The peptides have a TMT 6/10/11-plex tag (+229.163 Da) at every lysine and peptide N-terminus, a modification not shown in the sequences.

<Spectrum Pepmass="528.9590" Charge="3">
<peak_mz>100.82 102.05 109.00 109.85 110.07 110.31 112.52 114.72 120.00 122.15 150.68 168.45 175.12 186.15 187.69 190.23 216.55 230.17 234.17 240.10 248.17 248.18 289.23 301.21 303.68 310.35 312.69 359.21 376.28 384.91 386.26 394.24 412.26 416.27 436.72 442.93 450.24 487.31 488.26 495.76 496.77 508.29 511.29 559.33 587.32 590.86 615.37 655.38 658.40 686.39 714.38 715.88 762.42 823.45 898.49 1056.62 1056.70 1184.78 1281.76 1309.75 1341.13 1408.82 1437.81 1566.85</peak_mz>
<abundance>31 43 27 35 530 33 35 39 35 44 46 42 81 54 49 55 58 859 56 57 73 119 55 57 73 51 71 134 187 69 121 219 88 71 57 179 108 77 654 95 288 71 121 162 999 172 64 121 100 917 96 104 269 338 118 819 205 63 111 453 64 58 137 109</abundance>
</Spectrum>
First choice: EEVVHKEQE 99%
Modifications: only the fixed ones
Precursor mass error: -0.6 ppm
Intensity explained: 58%
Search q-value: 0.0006
Protein: Eukaryotic translation initiation factor 4H (EIF4H, A0A8I3MHM6)
Location: 248-256
Species: Canis lupus
Neutral mass: 1583.855 Da
Order not fixed by the main ion series: none
Ion assignments:
762.42 y4
450.24 y5^2
359.21 b1
488.26 b2
587.32 b3
686.39 b4
823.45 b5
590.86 b6^2
1309.75 b7
655.38 b7^2
1437.81 b8
559.33 a3
658.40 a4
1281.76 a7
487.31 int KE
102.05 E immonium
110.07 H immonium
230.17 intact tag

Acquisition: Organism(s): Canis lupus familiaris. The proteins were cleaved with trypsin. MS used: Orbitrap Fusion Lumos.